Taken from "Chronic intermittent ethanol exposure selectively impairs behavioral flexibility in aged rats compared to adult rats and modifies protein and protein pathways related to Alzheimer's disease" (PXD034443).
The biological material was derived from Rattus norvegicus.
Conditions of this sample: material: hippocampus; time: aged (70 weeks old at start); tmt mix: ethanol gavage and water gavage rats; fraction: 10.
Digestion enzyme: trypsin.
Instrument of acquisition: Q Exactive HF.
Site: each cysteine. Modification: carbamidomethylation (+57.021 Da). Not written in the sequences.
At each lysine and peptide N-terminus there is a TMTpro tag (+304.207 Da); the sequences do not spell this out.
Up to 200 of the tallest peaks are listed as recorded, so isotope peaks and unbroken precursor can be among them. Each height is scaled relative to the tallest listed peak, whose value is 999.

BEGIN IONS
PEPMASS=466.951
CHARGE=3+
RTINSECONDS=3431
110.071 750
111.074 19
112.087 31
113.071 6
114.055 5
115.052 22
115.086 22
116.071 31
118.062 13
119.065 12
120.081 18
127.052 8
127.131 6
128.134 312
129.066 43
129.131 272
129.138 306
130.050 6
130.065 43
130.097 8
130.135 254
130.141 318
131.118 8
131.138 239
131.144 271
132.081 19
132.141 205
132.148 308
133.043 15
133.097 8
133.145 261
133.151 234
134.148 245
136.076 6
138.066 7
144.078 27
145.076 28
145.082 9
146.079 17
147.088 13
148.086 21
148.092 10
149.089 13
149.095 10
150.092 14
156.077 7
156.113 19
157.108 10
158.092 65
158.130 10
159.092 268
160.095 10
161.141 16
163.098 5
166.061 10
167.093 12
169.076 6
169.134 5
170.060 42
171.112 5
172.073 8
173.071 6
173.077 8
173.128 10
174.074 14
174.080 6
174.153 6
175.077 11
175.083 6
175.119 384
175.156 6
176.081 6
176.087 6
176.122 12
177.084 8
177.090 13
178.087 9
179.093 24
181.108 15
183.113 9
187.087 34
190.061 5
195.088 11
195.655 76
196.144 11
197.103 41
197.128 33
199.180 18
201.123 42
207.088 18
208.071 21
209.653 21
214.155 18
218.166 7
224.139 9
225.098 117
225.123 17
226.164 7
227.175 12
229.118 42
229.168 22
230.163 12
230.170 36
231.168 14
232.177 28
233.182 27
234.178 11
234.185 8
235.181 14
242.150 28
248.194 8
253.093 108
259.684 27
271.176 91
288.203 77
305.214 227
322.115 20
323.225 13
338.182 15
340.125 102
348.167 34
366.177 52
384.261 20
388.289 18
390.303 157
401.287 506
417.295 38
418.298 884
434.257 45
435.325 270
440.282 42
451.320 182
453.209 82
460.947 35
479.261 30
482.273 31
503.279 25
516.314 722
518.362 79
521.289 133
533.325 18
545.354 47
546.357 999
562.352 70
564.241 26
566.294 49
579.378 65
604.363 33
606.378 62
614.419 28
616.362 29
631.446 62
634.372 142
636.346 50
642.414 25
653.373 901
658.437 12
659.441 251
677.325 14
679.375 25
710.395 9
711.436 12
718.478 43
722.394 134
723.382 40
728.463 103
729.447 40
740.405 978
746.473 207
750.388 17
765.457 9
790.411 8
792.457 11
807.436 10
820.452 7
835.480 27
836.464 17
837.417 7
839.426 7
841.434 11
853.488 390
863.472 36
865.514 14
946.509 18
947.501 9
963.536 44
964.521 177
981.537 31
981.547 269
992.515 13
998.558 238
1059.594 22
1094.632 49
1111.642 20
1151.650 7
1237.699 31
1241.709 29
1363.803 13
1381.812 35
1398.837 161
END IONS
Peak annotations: 110.071 imm. H, 111.074 imm. H isotope, 112.087 imm. R-NH3, 127.131 reporter ion, 128.134 reporter ion, 129.131 reporter ion, 129.138 reporter ion, 130.135 reporter ion, 130.141 reporter ion, 131.138 reporter ion, 131.144 reporter ion, 132.141 reporter ion, 132.148 reporter ion, 133.145 reporter ion, 133.151 reporter ion, 134.148 reporter ion, 157.108 y_1-H2O, 158.092 y_1-NH3, 173.128 LS-CO internal, 175.119 y_1, 183.113 LS-H2O internal, 197.103 SH-CO internal, 199.180 LL-CO internal, 201.123 LS internal, 207.088 SH-H2O internal, 214.155 QL-CO internal, 225.098 SH internal, 227.175 LL internal, 229.118 DL internal, 242.150 QL internal, 253.093 HD internal, 271.176 y_2-NH3, 288.203 y_2, 305.214 intact tag, 322.115 SHD-H2O internal, 338.182 LSH internal, 340.125 SHD internal, 366.177 HDL internal, 384.261 y_3-NH3, 390.303 a_1, 401.287 y_3, 418.298 b_1, 453.209 LSHD internal, 460.947 precursor-H2O+++, 479.261 HDLL internal, 482.273 y_8-H2O++, 516.314 y_4, 518.362 a_2, 546.357 b_2, 631.446 a_3, 636.346 y_5-NH3, 642.414 b_3-NH3, 653.373 y_5, 659.441 b_3, 718.478 a_4, 722.394 y_6-H2O, 723.382 y_6-NH3, 728.463 b_4-H2O, 729.447 b_4-NH3, 740.405 y_6, 746.473 b_4, 835.480 y_7-H2O, 836.464 y_7-NH3, 853.488 y_7, 865.514 b_5-H2O, 963.536 y_8-H2O, 964.521 y_8-NH3, 981.537 b_6-NH3, 981.547 y_8, 998.558 b_6, 1111.642 b_7, 1398.837 precursor
Possible identities:
1) LQLSHDLLR, 0.99
PTMs: only the fixed ones; Chemical formula: C56[13C]7H108N16[15N]2O17; Backbone bonds with an ion: 8 of 8; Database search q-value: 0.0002; Protein: Neuromedin B (Nmb, D4A1W6); Position in protein: 82-90; Protein's organism: Rattus norvegicus; Observed mass: 1397.831 Da; Residues the ladder does not order: none